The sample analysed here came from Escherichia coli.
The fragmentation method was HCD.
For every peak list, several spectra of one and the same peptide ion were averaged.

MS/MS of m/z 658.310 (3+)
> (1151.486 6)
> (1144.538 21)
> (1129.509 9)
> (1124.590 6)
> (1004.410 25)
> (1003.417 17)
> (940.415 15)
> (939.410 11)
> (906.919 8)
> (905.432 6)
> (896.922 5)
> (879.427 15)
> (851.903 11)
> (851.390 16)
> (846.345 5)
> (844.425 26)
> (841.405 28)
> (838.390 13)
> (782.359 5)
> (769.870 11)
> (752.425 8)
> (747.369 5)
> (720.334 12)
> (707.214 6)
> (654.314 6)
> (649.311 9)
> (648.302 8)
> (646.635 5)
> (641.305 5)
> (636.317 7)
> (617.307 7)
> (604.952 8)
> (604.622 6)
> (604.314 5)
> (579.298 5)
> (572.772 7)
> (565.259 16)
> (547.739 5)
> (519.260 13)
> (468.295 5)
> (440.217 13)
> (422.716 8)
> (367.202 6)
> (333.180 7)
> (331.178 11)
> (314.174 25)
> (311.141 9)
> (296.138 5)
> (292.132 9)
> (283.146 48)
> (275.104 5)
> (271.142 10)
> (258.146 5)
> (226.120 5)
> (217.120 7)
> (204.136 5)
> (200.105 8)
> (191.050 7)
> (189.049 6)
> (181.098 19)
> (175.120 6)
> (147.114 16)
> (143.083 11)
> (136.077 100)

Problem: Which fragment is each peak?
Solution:
147.114	y1 +K
333.180	y3 +GE
519.260	y4 +W
648.302	y5 +E
747.369	y6 +V
844.425	y7 +P
422.716	y7²⁺
841.405	y15²⁺
905.432	y16²⁺ +Q
292.132	b2 +YQ
1129.509	b10
565.259	b10²⁺
258.146	y2-H2O
896.922	y16-NH3²⁺
275.104	b2-NH3
654.314	b12-H2O²⁺
136.077	immonium Y

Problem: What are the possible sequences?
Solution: YQGLRHDSGDPVEWGEK (0.99)

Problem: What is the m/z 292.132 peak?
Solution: m/z 292.132 = b2; the first 2 residues (YQ), charge 1+.